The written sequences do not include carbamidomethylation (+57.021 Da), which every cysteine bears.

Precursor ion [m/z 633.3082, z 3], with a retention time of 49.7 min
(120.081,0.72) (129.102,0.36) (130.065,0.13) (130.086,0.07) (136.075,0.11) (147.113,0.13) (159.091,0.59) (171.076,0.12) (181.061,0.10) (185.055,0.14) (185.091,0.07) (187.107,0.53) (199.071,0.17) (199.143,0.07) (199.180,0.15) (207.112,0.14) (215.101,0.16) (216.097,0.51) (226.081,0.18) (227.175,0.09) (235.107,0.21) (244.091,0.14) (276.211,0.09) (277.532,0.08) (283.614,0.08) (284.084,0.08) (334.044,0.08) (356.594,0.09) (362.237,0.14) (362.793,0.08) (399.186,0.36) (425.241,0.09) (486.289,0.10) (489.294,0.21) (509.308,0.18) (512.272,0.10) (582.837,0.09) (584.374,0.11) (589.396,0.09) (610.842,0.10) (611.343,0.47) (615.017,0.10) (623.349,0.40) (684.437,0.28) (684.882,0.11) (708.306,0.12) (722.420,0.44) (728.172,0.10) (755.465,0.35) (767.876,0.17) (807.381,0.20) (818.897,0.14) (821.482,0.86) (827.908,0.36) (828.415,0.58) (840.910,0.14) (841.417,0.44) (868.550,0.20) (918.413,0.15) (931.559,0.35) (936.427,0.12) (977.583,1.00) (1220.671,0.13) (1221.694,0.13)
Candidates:
- NEGDDFGWGVVVNFSKK (almost certain, 99%)
Modified residues: none
Calculated monoisotopic mass: 1896.9006 Da
Error: +1.1 ppm
Protein: Exosome RNA helicase MTR4 (MTREX, P42285)
Organism: Homo sapiens
Explained peaks:
Imm-F: 120.081
y1-H2O: 129.102
y1-NH3: 130.086
y1: 147.113
Imm-W: 159.091
VV internal: 199.143
FS-CO internal: 207.112
a2: 216.097
b2-H2O: 226.081
FS internal: 235.107
b2: 244.091
b3-NH3: 284.084
y3: 362.237
y9 2+: 489.294
y4: 509.308
y11 2+: 610.842
y5: 623.349
y6: 722.420
y15-H2O 2+: 818.897
y7: 821.482
y15 2+: 827.908
y15 2+ M+1: 828.415
y9: 977.583
y11: 1220.671

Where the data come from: The biological source of the sample is Homo sapiens. Proteolytic enzyme: trypsin. Fragmentation = HCD.